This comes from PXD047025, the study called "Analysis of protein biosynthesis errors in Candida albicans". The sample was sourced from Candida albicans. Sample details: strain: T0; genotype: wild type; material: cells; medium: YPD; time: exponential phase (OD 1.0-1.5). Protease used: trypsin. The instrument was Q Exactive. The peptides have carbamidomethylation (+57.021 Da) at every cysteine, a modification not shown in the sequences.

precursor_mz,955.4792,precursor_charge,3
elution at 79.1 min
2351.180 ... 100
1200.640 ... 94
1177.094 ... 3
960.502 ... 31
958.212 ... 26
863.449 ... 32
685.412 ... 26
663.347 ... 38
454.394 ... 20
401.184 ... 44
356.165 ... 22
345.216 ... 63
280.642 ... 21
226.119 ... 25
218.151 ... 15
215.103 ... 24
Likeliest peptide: DVWIPAGNTGM(+15.99)EPGKTSFFQALGVPTK, 0.60; or none of these, 0.40
Neutral mass: 2863.416 Da
Annotated peaks: {"b2": 215.103, "PAG internal": 226.119, "y3": 345.216, "b3": 401.184, "y7": 685.412, "y23": 2351.180}